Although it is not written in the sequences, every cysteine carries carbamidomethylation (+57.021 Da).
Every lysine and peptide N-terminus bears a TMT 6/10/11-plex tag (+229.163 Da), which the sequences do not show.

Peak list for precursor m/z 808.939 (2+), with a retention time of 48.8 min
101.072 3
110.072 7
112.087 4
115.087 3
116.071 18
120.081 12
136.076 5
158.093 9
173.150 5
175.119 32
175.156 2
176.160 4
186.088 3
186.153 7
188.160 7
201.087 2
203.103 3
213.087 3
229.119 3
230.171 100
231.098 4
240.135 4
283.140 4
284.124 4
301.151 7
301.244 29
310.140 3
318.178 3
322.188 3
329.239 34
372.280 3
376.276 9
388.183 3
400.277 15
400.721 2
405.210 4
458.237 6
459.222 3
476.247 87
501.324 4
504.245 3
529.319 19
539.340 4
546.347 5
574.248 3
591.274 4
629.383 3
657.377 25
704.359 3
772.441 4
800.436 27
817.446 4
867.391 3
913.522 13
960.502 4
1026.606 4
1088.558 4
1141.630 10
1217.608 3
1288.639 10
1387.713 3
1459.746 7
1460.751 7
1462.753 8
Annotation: y1 +R 175.119, y2 +E[Methyl] 318.178, y3 +S 405.210, y4 +A 476.247, y5 +D 591.274, y6 +L 704.359, y7 +L 817.446, y8 +E[Methyl] 960.502, y9 +Q 1088.558, y10 +E 1217.608, y11 +A 1288.639, b1 +V 329.239, b2 +A 400.277, b3 +E 529.319, b4 +Q 657.377, b5 +E[Methyl] 800.436, b6 +L 913.522, b7 +L 1026.606, b8 +D 1141.630, y1-NH3 158.093, y2-NH3 301.151, y3-NH3 388.183, y4-H2O 458.237, y4-NH3 459.222, y5-NH3 574.248, a1 301.244, a2 372.280, a3 501.324, a4 629.383, a5 772.441, internal AE 201.087, internal SE[Methyl]-CO 203.103, internal SE[Methyl]-H2O 213.087, internal LD 229.119, internal SE[Methyl] 231.098, immonium Q 101.072, immonium R-NH3 112.087, cleaved tag 230.171
Top candidate: VAEQE[Methyl]LLDASE[Methyl]R
Match probability: 90%
Modifications: methylation on E5 and methylation on E11
Formula: C66[13C]4H118N17[15N]O25
Calculated mass: 1615.8620 Da
Intensity explained: 78%
Bonds covered: 11 of 11
Measured neutral mass: 1615.863 Da

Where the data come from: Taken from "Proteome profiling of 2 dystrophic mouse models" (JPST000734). In terms of species, the sample is from Mus musculus. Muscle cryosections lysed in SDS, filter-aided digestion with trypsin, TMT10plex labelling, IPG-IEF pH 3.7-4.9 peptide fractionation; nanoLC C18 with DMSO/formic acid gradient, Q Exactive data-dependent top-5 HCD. The protease used was trypsin. Precursors were fragmented using HCD; instrument: Q Exactive.